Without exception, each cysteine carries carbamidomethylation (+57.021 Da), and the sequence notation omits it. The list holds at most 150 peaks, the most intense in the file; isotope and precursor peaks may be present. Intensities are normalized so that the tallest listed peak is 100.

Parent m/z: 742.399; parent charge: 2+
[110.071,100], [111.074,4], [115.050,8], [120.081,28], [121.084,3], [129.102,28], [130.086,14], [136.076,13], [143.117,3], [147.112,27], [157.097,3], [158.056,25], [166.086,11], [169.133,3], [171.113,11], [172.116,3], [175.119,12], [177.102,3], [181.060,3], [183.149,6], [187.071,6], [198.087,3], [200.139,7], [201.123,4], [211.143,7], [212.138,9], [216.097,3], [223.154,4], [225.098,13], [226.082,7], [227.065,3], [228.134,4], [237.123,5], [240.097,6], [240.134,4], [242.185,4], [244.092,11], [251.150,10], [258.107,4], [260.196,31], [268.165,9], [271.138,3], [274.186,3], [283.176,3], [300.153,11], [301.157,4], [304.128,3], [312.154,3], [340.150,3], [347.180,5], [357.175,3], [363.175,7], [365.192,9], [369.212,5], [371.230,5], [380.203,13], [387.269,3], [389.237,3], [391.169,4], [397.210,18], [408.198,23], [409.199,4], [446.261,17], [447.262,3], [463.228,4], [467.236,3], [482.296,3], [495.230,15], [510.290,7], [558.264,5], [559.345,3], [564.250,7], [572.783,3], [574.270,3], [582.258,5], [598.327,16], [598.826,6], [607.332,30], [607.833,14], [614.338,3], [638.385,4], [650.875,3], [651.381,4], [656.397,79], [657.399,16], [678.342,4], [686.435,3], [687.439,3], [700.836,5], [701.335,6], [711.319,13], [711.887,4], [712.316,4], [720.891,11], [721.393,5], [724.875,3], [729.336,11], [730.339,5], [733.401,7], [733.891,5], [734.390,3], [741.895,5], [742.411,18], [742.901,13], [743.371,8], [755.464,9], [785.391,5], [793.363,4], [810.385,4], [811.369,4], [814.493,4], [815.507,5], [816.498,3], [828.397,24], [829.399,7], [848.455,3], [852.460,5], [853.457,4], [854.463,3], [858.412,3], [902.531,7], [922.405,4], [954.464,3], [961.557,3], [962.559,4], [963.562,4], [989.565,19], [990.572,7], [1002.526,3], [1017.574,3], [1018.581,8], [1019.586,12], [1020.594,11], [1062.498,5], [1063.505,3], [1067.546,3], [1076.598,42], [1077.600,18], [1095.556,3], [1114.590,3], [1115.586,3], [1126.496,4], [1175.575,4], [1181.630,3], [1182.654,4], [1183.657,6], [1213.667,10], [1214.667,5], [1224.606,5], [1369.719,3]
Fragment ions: {"110.071": "imm(H)", "656.397": "y6", "1076.598": "y10", "260.196": "y2", "607.332": "y11++", "120.081": "imm(F)", "129.102": "y1-H2O", "147.112": "y1", "158.056": "b1", "828.397": "b7", "408.198": "b3", "989.565": "y9", "397.210": "int(PLGE)", "1077.600": "y10 isotope", "446.261": "y4", "598.327": "y11-H2O++", "657.399": "y6 isotope", "495.230": "b4", "130.086": "y1-NH3", "607.833": "y11++ isotope", "225.098": "int(HS)", "380.203": "a3", "711.319": "b6-H2O", "171.113": "int(LG)", "729.336": "b6", "300.153": "int(LGE)", "251.150": "int(LH)", "755.464": "y7", "268.165": "int(PLG)", "829.399": "b7 isotope", "564.250": "b5-H2O", "510.290": "int(PLGEL)", "902.531": "y8", "211.143": "int(PL)", "990.572": "y9 isotope", "598.826": "y11-H2O++ isotope", "183.149": "int(PL-CO)", "187.071": "int(GE)", "701.335": "a6", "733.891": "precursor-NH3++", "582.258": "b5", "371.230": "y3-H2O", "1224.606": "b11", "730.339": "b6 isotope", "391.169": "b3-NH3", "301.157": "int(LGE) isotope", "811.369": "b7-NH3", "111.074": "imm(H) isotope", "242.185": "y2-H2O", "712.316": "b6-H2O isotope", "223.154": "int(LH-CO)", "638.385": "y6-H2O", "463.228": "b8++", "810.385": "b7-H2O", "409.199": "b3 isotope", "447.262": "y4 isotope", "172.116": "int(LG) isotope", "271.138": "b2", "121.084": "imm(F) isotope", "1095.556": "b10", "389.237": "y3", "734.390": "precursor-NH3++ isotope", "467.236": "a4", "559.345": "y5", "143.117": "int(LG-CO)"}
Assignment: (carb)-NLHSSFVPLGELK (99%)
PTMs: carbamylation on the N-terminus | Calculated monoisotopic mass: 1482.7831 Da | Backbone bonds with an ion: 12 of 12 | Taxon: Homo sapiens | Observed mass: 1482.783 Da | Residues the ladder does not order: none

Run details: This sample is of Homo sapiens origin. Experimental condition: material: urine; clinical group: healthy; extract: protein fraction (ultrafiltration retentate, digested); fraction: fraction 3-5; method: LC-MS/MS, Q Exactive. For these spectra the fragmentation method was HCD.